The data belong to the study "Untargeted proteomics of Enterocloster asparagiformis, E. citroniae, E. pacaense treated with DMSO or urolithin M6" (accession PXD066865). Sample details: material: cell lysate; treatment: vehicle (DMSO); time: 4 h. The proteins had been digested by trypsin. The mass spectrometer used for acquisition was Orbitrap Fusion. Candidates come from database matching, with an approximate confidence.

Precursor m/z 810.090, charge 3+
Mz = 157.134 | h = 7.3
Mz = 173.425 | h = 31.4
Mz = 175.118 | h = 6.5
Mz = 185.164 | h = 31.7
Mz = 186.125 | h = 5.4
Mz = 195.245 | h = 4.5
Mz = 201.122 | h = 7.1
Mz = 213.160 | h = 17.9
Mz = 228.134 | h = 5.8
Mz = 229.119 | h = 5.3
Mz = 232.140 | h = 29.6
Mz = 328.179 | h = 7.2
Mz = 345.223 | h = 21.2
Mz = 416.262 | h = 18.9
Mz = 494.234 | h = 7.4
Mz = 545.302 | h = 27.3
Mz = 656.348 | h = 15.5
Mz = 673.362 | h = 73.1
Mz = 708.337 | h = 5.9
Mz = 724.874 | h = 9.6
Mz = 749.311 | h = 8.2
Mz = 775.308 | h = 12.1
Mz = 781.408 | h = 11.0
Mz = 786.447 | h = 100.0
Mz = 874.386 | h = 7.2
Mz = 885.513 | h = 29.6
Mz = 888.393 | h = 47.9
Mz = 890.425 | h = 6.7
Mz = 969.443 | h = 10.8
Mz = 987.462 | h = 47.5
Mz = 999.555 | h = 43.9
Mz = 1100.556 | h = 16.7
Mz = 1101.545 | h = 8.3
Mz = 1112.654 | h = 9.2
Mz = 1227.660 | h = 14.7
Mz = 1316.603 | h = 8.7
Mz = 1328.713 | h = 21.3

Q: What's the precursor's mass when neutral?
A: 2427.248 Da, which is the difference m/z − 1.00728 multiplied by 3.

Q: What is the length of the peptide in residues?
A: Its length is 22 residues.

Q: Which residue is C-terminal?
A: R, arginine.

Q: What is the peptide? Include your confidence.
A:
* VISDSEQEVITDLNVIQEALGR [99%]

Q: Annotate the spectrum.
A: 175.118 [y1], 185.164 [a2], 201.122 [int(IS)], 213.160 [b2], 228.134 [int(LN)], 229.119 [int(EV)], 232.140 [y2], 328.179 [y6-18^2], 345.223 [y3], 416.262 [y4], 545.302 [y5], 673.362 [y6], 786.447 [y7], 885.513 [y8], 888.393 [b8], 969.443 [b9-18], 987.462 [b9], 999.555 [y9], 1227.660 [y11], 1328.713 [y12]

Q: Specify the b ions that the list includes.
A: b2, b8 and b9.

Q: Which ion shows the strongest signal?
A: That peak, m/z 786.447, is y7: the last 7 residues (IQEALGR), charge 1+.

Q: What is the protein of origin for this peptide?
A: Diguanylate cyclase (GPL26_02990, A0AA41FBW9, Enterocloster citroniae), residues 255 to 276; the same sequence is also encoded elsewhere (other genes: 1).

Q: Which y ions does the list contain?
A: y1, y2, y3, y4, y5, y6, y7, y8, y9, y11 and y12.